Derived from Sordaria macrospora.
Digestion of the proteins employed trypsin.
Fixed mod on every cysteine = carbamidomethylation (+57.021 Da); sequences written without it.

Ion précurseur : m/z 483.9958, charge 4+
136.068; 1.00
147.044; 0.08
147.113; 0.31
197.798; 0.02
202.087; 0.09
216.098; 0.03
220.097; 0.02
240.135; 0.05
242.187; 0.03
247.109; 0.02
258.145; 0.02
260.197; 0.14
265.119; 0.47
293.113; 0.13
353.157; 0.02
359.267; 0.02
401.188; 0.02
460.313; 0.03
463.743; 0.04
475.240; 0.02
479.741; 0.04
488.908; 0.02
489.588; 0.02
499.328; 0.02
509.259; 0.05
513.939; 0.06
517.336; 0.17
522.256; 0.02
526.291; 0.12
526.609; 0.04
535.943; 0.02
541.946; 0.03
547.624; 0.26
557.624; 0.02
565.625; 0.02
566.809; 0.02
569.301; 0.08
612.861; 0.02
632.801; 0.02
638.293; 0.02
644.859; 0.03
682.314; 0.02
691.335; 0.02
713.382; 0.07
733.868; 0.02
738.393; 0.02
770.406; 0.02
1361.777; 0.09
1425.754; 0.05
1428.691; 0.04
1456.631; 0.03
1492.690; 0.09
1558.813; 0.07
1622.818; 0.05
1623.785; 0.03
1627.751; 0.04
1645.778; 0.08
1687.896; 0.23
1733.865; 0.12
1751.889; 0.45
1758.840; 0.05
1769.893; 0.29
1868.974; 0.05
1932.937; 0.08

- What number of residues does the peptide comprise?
  Number of residues: 16.

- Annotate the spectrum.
  y1 = 147.113 | TN internal = 216.098 | GTV-H2O internal = 240.135 | y2-H2O = 242.187 | GTV internal = 258.145 | y2 = 260.197 | a2 = 265.119 | b2 = 293.113 | TNH internal = 353.157 | y3 = 359.267 | b6 2+ = 401.188 | y4 = 460.313 | precursor-NH3 4+ = 479.741 | y5-H2O = 499.328 | TNHR internal = 509.259 | y13 3+ = 513.939 | y5 = 517.336 | y14 3+ = 547.624 | y10 2+ = 566.809 | y11-CH4SO 2+ = 612.861 | y11 2+ = 644.859 | y12 2+ = 713.382 | y13 2+ = 770.406 | y12 = 1425.754 | b12-NH3 = 1456.631 | y15-H2O = 1751.889 | y15 = 1769.893

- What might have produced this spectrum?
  {"YETNHRPEM[+15.9949]NKGTVIK": 0.99}